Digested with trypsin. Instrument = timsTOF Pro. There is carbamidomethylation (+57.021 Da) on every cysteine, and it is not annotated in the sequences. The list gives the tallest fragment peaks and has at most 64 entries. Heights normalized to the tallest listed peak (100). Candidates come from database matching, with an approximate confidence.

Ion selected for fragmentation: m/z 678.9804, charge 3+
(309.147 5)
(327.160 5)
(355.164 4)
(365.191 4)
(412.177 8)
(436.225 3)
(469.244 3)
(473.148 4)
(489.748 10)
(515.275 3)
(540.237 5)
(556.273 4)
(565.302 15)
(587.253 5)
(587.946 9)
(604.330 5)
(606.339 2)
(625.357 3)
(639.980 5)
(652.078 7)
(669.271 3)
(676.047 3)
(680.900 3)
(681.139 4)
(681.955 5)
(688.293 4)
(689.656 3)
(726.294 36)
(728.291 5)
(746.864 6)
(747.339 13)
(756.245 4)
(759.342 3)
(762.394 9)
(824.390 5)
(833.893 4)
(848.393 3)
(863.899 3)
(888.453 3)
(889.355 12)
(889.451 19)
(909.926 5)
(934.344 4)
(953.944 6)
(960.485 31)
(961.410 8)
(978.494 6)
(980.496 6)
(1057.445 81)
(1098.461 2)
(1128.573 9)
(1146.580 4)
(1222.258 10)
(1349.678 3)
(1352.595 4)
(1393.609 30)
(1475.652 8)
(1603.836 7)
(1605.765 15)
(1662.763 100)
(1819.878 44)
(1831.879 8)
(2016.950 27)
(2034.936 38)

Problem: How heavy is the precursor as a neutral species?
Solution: Neutral mass: 2033.919 Da; formula: (m/z − 1.00728) × 3.

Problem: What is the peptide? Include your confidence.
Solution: ESGVGIVHQAPAYGEDDYK
Conf.: near certain

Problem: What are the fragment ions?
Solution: 355.164 b4-H2O | 365.191 internal VHQ | 412.177 b5-H2O | 489.748 b10++ | 540.237 y4 | 669.271 y5 | 688.293 y12-H2O++ | 726.294 y6 | 889.355 y7 | 889.451 b9-H2O | 909.926 y17++ | 960.485 b10-H2O | 978.494 b10 | 1057.445 y9 | 1128.573 b12-H2O | 1146.580 b12 | 1393.609 y12 | 1475.652 y13-NH3 | 1605.765 y14 | 1662.763 y15 | 2034.936 precursor

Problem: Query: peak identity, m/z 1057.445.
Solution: m/z 1057.445: y9, the last 9 residues (PAYGEDDYK), charge 1+.